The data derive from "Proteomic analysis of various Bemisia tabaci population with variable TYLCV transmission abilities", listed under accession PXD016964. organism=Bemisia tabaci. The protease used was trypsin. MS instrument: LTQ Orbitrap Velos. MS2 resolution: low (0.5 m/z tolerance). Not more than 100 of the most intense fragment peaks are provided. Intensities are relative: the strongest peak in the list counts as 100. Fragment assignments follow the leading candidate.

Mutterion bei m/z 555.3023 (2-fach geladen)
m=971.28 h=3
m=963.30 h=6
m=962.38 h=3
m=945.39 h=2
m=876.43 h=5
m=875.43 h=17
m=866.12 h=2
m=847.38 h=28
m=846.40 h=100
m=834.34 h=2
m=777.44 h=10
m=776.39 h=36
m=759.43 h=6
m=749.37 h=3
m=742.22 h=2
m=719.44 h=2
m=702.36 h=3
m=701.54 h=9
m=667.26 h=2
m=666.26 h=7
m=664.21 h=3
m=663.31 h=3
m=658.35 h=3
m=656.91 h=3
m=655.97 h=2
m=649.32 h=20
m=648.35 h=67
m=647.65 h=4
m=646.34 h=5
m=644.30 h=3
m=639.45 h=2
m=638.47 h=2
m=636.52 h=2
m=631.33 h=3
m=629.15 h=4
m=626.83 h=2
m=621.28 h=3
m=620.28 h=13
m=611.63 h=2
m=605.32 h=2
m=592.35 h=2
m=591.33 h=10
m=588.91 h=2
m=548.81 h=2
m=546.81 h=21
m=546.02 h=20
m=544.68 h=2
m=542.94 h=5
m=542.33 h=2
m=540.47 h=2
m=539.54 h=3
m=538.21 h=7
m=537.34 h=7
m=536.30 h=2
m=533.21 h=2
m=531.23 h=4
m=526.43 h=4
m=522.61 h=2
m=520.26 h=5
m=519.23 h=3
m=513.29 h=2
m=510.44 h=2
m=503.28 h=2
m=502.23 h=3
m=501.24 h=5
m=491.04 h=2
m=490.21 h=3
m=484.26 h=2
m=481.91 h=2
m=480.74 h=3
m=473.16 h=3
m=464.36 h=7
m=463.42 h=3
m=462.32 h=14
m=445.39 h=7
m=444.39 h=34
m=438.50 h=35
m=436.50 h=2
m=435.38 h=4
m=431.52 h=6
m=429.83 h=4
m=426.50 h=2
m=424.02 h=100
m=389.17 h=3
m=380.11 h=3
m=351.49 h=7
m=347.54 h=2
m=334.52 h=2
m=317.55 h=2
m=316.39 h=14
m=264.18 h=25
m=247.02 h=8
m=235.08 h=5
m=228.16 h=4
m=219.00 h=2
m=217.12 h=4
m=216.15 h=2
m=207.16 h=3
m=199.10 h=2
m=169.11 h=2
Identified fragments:
ion	m/z
a2	207.16
b2-H2O	217.12
y2-H2O	228.16
b2	235.08
y8²⁺	438.50
y4	444.39
y4 13C	445.39
b4	462.32
b4 13C	463.42
b5-H2O	501.24
b5	519.23
parent-H2O²⁺	546.02
y5	591.33
y5 13C	592.35
y6-NH3	631.33
y6	648.35
b6	666.26
b6 13C	667.26
y7-NH3	759.43
y7	776.39
y7 13C	777.44
b8-H2O	846.40
y8	875.43
y8 13C	876.43
Candidate: FSVQGFPTVK
Certainty: 99%
Modifications: none
Elemental formula: C53H80N12O14
Theoretical neutral mass: 1108.5917 Da
Precursor mass error: -1.5 ppm
Backbone bonds with an ion: 5 of 9
From protein: protein disulfide-isomerase (BEMITA_LOCUS8175, A0A9P0ADP1)
Position in protein: 90-99
Species: Bemisia tabaci
Order taken from the database: F1-S2, P7-K10